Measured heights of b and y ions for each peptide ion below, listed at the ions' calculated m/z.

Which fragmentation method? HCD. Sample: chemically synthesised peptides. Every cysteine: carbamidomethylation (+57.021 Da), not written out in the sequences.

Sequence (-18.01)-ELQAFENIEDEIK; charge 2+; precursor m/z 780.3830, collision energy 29
```
147.113: 16.0 y1
225.123: 6.0 b2
260.197: 9.0 y2
353.182: 100.0 b3
389.239: 6.0 y3
424.219: 59.0 b4
504.266: 13.0 y4
571.287: 7.0 b5
633.309: 24.0 y5
700.330: 6.0 b6
746.393: 10.0 y6
860.436: 26.0 y7
927.457: 11.0 b8
989.479: 40.0 y8
1136.547: 30.0 y9
1207.584: 17.0 y10
```

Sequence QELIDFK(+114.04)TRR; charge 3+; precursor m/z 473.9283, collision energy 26
```
175.119: 2.0 y1
258.108: 4.0 b2
337.706: 2.0 y4^2
371.193: 1.0 b3
411.241: 37.0 y5^2
468.754: 100.0 y6^2
525.296: 72.0 y7^2
581.838: 63.0 y8^2
646.359: 13.0 y9^2
```

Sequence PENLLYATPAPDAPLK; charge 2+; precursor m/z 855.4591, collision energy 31
```
147.113: 7.0 y1
227.103: 31.0 b2
260.197: 3.0 y2
341.146: 97.0 b3
357.250: 39.0 y3
428.287: 39.0 y4
454.230: 89.0 b4
567.314: 34.0 b5
640.366: 62.0 y6
711.404: 8.0 y7
730.377: 12.0 b6
801.414: 10.0 b7
808.456: 100.0 y8
902.462: 7.0 b8
909.504: 51.0 y9
980.541: 63.0 y10
1143.604: 90.0 y11
1256.688: 33.0 y12
1369.773: 6.0 y13
1483.816: 5.0 y14
```

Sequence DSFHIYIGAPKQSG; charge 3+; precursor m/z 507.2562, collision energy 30
```
163.071: 5.0 y2
203.066: 3.0 b2
258.642: 46.0 y5^2
291.130: 10.0 y3
382.174: 3.0 b6^2
419.225: 10.0 y4
467.227: 2.0 b8^2
487.194: 27.0 b4
516.278: 100.0 y5
517.287: 21.0 y10^2
587.315: 8.0 y6
600.278: 45.0 b5
644.336: 35.0 y7
659.351: 3.0 y12^2
679.349: 2.0 b12^2
757.420: 4.0 y8
763.341: 58.0 b6
876.425: 7.0 b7
933.446: 24.0 b8
1004.484: 5.0 b9
1033.568: 1.0 y10
```

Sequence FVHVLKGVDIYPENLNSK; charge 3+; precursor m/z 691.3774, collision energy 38
```
147.113: 10.0 y1
234.145: 21.0 y2
247.144: 8.0 b2
348.188: 34.0 y3
362.729: 1.0 b6^2
384.203: 100.0 b3
391.240: 1.0 b7^2
401.209: 27.0 y7^2
440.774: 3.0 b8^2
461.272: 18.0 y4
482.740: 2.0 y8^2
483.271: 47.0 b4
498.287: 14.0 b9^2
554.829: 1.0 b10^2
575.315: 35.0 y5
596.355: 24.0 b5
704.357: 21.0 y6
724.450: 4.0 b6
781.472: 9.0 b7
801.410: 91.0 y7
880.540: 7.0 b8
964.473: 15.0 y8
995.567: 11.0 b9
1077.557: 2.0 y9
1108.651: 5.0 b10
1192.584: 2.0 y10
1271.715: 2.0 b11
1348.674: 1.0 y12
```

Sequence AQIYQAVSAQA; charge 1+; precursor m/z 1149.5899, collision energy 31
```
200.103: 100.0 b2
313.187: 70.0 b3
376.183: 4.0 y4
476.250: 47.0 b4
604.309: 23.0 b5
675.346: 63.0 b6
774.414: 16.0 b7
861.446: 11.0 b8
```

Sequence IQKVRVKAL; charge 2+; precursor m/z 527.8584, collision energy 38
```
132.102: 10.0 y1
203.139: 9.0 y2
242.150: 14.0 b2
462.311: 25.0 b8^2
471.316: 10.0 y8^2
586.404: 10.0 y5
625.414: 4.0 b5
685.472: 35.0 y6
813.567: 100.0 y7
852.578: 12.0 b7
923.615: 5.0 b8
941.625: 32.0 y8
```

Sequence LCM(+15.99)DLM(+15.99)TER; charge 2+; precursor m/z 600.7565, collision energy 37
```
175.119: 62.3 y1
274.122: 60.4 b2
304.162: 20.8 y2
405.209: 64.2 y3
421.157: 1.9 b3
536.184: 20.8 b4
544.214: 22.6 y8^2
552.245: 56.6 y4
665.329: 64.2 y5
780.356: 100.0 y6
927.391: 39.6 y7
1087.422: 11.3 y8
```

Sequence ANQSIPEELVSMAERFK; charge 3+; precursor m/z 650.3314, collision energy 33
```
147.113: 2.0 y1
186.087: 12.0 b2
294.181: 1.0 y2
314.146: 5.0 b3
401.178: 3.0 b4
434.721: 4.0 y7^2
450.282: 4.0 y3
484.255: 2.0 y8^2
514.262: 2.0 b5
540.797: 1.0 y9^2
579.325: 4.0 y4
605.318: 5.0 y10^2
650.362: 13.0 y5
669.840: 4.0 y11^2
718.366: 100.0 y12^2
774.908: 11.0 y13^2
781.403: 9.0 y6
818.424: 8.0 y14^2
868.435: 35.0 y7
882.453: 3.0 y15^2
967.503: 16.0 y8
1080.587: 6.0 y9
1209.630: 6.0 y10
1338.672: 3.0 y11
1435.725: 9.0 y12
```

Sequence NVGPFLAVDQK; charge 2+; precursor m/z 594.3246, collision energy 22
```
147.113: 3.0 y1
214.119: 49.0 b2
271.140: 11.0 b3
275.171: 5.0 y2
390.198: 6.0 y3
459.258: 11.0 y8^2
487.769: 30.0 y9^2
489.267: 3.0 y4
537.303: 8.0 y10^2
560.304: 10.0 y5
628.345: 2.0 b6
673.388: 5.0 y6
798.451: 1.0 b8
820.456: 2.0 y7
913.478: 2.0 b9
917.509: 26.0 y8
974.531: 100.0 y9
```

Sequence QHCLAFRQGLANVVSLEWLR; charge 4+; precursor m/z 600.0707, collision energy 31
```
175.119: 11.0 y1
266.125: 5.0 b2
288.203: 4.0 y2
402.224: 2.0 y6^2
426.155: 2.0 b3
474.282: 20.0 y3
549.767: 5.0 b9^2
603.325: 34.0 y4
606.309: 10.0 b10^2
641.827: 14.0 b11^2
698.849: 43.0 b12^2
716.409: 15.0 y5
748.383: 16.0 b13^2
797.917: 2.0 b14^2
803.441: 100.0 y6
902.509: 19.0 y7
```

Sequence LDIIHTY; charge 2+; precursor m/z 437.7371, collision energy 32
```
182.081: 12.0 y1
229.118: 47.0 b2
283.129: 15.0 y2
323.682: 2.0 y5^2
342.202: 7.0 b3
420.188: 100.0 y3
533.272: 20.0 y4
592.345: 1.0 b5
646.356: 23.0 y5
761.383: 39.0 y6
```

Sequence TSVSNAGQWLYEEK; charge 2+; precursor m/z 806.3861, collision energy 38
```
147.113: 36.0 y1
189.087: 57.0 b2
276.155: 45.0 y2
405.198: 28.0 y3
489.230: 8.0 b5
568.261: 100.0 y4
681.345: 57.0 y5
867.425: 41.0 y6
1052.505: 35.0 y8
1123.542: 14.0 y9
1237.585: 12.0 y10
1324.617: 19.0 y11
```

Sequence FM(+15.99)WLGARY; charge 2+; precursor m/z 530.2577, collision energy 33
```
182.081: 2.0 y1
295.111: 27.0 b2
338.182: 1.0 y2
409.219: 3.0 y3
456.723: 2.0 y7^2
466.241: 38.0 y4
481.190: 6.0 b3
579.325: 32.0 y5
765.404: 100.0 y6
912.440: 5.0 y7
```